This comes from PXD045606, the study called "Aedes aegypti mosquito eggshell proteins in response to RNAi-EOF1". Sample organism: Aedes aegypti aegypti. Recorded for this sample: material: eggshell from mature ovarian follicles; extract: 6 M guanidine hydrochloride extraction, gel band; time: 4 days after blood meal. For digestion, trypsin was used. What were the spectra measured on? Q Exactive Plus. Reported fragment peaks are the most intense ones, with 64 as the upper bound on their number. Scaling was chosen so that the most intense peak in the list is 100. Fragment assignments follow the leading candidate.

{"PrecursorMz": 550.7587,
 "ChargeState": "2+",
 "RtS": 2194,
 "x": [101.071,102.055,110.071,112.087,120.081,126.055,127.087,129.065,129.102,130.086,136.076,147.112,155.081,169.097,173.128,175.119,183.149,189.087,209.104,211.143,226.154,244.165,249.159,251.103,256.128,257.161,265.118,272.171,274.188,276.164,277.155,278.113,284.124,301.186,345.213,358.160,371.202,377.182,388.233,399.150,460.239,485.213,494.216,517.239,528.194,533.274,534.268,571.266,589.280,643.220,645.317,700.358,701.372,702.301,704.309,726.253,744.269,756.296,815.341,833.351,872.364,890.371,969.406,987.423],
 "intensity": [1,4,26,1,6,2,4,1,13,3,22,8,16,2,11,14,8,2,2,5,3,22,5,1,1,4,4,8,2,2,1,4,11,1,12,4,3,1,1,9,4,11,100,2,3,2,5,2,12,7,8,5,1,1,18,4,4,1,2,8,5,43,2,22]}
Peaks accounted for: imm(E) (102.055); internal PG-CO (127.087); y1-H2O (129.102); y1-NH3 (130.086); y1 (147.112); internal PG (155.081); a2 (183.149); b2 (211.143); y2-H2O (226.154); y2 (244.165); internal PGE (284.124); y3 (345.213); internal PGED (399.150); y4 (460.239); y9-H2O^2 (485.213); y9^2 (494.216); internal PGEDE (528.194); y5-H2O (571.266); y5 (589.280); internal PGEDED (643.220); y6 (704.309); b7 (756.296); y7-H2O (815.341); y7 (833.351); y8-H2O (872.364); y8 (890.371); y9-H2O (969.406); y9 (987.423)
Suggested sequence: IPGEDEDTPK, probability 99%
Modifications: none | Molecular formula: C46H73N11O20 | Precursor error: -0.4 ppm | Backbone bonds with an ion: 9 of 9 | Residues the ladder does not order: none